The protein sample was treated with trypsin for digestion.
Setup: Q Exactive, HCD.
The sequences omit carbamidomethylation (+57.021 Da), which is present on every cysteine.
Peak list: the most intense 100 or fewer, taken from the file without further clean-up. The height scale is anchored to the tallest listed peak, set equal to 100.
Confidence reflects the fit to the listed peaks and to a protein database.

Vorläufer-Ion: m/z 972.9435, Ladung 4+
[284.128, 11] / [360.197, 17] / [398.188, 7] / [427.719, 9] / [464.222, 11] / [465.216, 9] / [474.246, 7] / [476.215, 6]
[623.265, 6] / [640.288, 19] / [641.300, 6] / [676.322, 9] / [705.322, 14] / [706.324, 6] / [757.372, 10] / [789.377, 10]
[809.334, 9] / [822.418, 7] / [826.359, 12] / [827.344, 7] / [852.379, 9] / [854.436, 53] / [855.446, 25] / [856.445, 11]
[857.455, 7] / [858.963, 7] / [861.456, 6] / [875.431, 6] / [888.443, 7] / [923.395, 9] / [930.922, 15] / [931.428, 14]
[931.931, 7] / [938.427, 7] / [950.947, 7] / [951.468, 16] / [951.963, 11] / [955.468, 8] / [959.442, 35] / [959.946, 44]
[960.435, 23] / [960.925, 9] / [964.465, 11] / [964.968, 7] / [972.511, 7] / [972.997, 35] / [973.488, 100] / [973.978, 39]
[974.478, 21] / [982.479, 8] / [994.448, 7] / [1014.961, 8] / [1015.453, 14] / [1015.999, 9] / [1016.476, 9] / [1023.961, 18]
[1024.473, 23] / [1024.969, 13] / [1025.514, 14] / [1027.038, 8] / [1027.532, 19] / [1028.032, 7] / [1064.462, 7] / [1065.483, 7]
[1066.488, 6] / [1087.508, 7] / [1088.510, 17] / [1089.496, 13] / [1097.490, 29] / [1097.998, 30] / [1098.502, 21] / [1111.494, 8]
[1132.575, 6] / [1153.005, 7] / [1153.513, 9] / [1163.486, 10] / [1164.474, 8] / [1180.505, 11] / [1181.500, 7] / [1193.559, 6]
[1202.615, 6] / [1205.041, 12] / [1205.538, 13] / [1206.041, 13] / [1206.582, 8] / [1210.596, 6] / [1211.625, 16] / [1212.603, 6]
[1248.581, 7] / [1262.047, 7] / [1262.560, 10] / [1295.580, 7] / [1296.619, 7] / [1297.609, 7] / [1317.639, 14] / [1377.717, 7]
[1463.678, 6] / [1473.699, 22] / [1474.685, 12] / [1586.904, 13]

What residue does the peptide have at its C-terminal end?
Residue: arginine (R).

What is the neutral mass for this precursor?
It comes to 3887.745 Da, via (m/z − 1.00728) × 4.

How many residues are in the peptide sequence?
It contains 34 residues.

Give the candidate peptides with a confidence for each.
1) DAPWNNQPDAAWNSQFEGPWNSQHEQPPWGGGQR [high]

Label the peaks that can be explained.
b3 at 284.128, y3 at 360.197, y8^2 at 427.719, y5 at 474.246, internal PWNNQ at 640.288, y7 at 757.372, y14^2 at 789.377, b7-17 at 809.334, b7 at 826.359, y8 at 854.436, y8+i at 855.446, y8+2i at 856.445, y8+3i at 857.455, b8 at 923.395, y16^2 at 930.922, y16^2+i at 931.428, y16^2+2i at 931.931, y17^2 at 959.442, y17^2+i at 959.946, y9 at 982.479, y18-18^2 at 1014.961, y18-17^2 at 1015.453, y18^2 at 1023.961, y28^3 at 1064.462, y19-18^2 at 1088.510, y19^2 at 1097.490, y19^2+i at 1097.998, y19^2+2i at 1098.502, y20-17^2 at 1153.005, y20-17^2+i at 1153.513, b11-17 at 1163.486, b11 at 1180.505, b11+i at 1181.500, y21^2 at 1205.041, y21^2+i at 1205.538, y21^2+2i at 1206.041, y11 at 1248.581, y22^2 at 1262.047, y22^2+i at 1262.560, y13 at 1463.678

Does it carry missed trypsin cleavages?
No missed cleavages.